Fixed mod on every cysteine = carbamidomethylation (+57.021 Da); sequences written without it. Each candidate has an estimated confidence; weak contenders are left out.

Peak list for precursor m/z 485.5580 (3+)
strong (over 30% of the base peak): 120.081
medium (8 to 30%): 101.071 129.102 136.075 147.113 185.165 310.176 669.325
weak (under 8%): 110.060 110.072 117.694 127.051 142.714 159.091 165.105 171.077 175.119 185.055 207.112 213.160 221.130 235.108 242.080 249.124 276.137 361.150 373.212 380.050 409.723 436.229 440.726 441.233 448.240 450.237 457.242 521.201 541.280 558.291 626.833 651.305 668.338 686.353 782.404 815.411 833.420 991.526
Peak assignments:
101.071	immonium Q
120.081	immonium F
129.102	y1-H2O
136.075	immonium Y
147.113	y1
207.112	a2
221.130	int TF-CO
235.108	b2
249.124	int TF
276.137	int FQ
310.176	y2
457.242	y3
521.201	b5
558.291	y4
668.338	y5-H2O
669.325	y5-NH3
686.353	y5
815.411	y6-H2O
833.420	y6
Assignment: FSGNDTFQTFYK (99%)
Precursor error: +0.5 ppm | Share of listed intensity explained: 66%

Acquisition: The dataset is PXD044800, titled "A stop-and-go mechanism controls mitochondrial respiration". Organism(s): Saccharomyces cerevisiae. The sample: material: mitochondria. Proteolytic enzyme: trypsin. MS used: Orbitrap Exploris 480.